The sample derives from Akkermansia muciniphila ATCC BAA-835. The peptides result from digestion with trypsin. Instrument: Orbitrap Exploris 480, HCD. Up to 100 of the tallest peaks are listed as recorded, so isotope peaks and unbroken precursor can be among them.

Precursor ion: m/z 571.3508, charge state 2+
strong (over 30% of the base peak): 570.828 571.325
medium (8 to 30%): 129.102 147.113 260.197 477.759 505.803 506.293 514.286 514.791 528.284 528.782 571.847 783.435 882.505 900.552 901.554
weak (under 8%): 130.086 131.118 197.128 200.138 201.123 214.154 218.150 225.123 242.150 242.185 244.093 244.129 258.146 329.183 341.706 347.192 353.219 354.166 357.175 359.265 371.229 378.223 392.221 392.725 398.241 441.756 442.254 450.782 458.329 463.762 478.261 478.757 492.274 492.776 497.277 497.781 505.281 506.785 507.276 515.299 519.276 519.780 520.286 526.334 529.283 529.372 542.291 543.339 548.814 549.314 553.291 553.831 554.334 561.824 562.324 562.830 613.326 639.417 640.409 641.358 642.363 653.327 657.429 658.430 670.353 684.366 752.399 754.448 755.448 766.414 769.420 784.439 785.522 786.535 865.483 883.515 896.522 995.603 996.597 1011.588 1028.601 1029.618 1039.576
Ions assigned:
* 129.102 = y1-H2O
* 130.086 = y1-NH3
* 147.113 = y1
* 214.154 = a2
* 225.123 = b2-NH3
* 242.150 = b2
* 242.185 = y2-H2O
* 244.093 = int. QD
* 244.129 = int. DK
* 260.197 = y2
* 329.183 = a3
* 357.175 = b3
* 359.265 = y3
* 392.221 = b7^2+
* 392.725 = b7^2+ isotope
* 398.241 = int. QAVV
* 441.756 = b8^2+
* 442.254 = b8^2+ isotope
* 450.782 = y8^2+
* 458.329 = y4
* 505.803 = y9-H2O^2+
* 506.293 = y9-NH3^2+
* 529.372 = y5
* 613.326 = b5
* 640.409 = y6-NH3
* 657.429 = y6
* 658.430 = y6 isotope
* 684.366 = b6
* 766.414 = b7-NH3
* 783.435 = b7
* 784.439 = b7 isotope
* 785.522 = y7
* 865.483 = b8-NH3
* 882.505 = b8
* 883.515 = b8 isotope
* 900.552 = y8
* 901.554 = y8 isotope
* 1011.588 = y9-NH3
* 1028.601 = y9
Suggested sequence: IQDKQAVVLK
Probability: 0.99
Also possible: none in contention
PTMs: none; Calculated mass: 1140.6867 Da; Precursor error: +0.3 ppm; Share of listed intensity explained: 36%; Bond coverage: 9 of 9; Protein match: Uncharacterized protein (Amuc_0126, B2ULS6); Species: Akkermansia muciniphila; Precursor neutral mass: 1140.687 Da; Order taken from the database: none